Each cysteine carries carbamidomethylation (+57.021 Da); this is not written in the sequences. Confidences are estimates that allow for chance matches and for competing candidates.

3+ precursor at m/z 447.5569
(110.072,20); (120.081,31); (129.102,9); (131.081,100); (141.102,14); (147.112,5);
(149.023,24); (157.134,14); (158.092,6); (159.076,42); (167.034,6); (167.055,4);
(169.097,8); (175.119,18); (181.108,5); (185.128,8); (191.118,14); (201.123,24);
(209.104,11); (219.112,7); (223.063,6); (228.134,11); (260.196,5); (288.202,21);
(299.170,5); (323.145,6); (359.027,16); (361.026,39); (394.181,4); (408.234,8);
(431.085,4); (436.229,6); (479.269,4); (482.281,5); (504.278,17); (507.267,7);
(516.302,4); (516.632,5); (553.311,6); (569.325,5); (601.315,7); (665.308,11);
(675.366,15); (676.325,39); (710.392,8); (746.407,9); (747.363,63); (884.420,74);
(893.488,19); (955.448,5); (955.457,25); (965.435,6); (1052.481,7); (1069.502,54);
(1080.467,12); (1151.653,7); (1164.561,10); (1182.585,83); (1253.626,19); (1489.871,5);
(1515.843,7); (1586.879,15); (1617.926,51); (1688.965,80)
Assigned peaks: 175.119 [y1+ +R], 288.202 [y2+ +L], 504.278 [y4+ +SE], 676.325 [y6+ +GD], 747.363 [y7+ +A], 884.420 [y8+ +H], 955.457 [y9+ +A], 1069.502 [y10+ +N], 1182.585 [y11+ +L], 1253.626 [y12+ +A], 159.076 [b2+ +SA], 158.092 [y1-NH3+], 1052.481 [y10-NH3+], 131.081 [a2+], 157.134 [AL-CO internal], 181.108 [AH-CO internal], 185.128 [AL internal], 209.104 [AH internal], 228.134 [LN internal], 299.170 [ALN internal], 323.145 [NAH internal], 394.181 [NAHA internal], 436.229 [LNAH internal], 110.072 [imm H]
Proposed peptide: SALNAHAGDSELR
Estimated confidence: high, 99%
Modified residues: none | Calculated monoisotopic mass: 1339.6480 Da | Intensity explained: 56% | Neutral mass: 1339.649 Da

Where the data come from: The sample is from Arabidopsis thaliana. Conditions of this sample: strain: Col-0; material: root; treatment: biotin 150 µM, 1 h; extract: streptavidin pull-down of biotinylated proteins. The peptides result from digestion with trypsin. For these measurements the instrument was Q Exactive HF. Processing: isotope clusters collapsed and converted to charge 1; other peaks left as measured.